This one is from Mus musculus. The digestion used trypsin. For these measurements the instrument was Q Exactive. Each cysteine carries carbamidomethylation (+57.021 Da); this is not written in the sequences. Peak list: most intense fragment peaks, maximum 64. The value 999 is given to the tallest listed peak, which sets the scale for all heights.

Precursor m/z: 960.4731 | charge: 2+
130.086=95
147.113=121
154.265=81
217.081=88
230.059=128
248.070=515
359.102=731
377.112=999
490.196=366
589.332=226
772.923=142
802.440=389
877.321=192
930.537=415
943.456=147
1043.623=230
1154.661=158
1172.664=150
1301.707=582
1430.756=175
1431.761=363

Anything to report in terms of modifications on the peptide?
No, none to report.

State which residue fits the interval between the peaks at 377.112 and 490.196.
The difference is 113.084, which corresponds to leucine or isoleucine (L/I), residue mass 113.084.

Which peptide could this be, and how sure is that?
CSELEEELKNVTNNLK [0.99]

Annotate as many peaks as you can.
  147.113 y1+ +K
  589.332 y5+
  802.440 y7+ +NV
  930.537 y8+ +K
  1043.623 y9+ +L
  1172.664 y10+ +E
  1301.707 y11+ +E
  1430.756 y12+ +E
  248.070 b2+ +CS
  377.112 b3+ +E
  490.196 b4+ +L
  877.321 b7+ +EEE
  130.086 y1-NH3+
  1154.661 y10-H2O+
  230.059 b2-H2O+
  359.102 b3-H2O+
  217.081 internal SE

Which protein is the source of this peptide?
Tropomyosin alpha-3 chain (Tpm3, P21107), residues 191 to 206.

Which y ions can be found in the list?
y1, y5, y7, y8, y9, y10, y11 and y12.

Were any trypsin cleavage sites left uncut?
1 missed: after K9.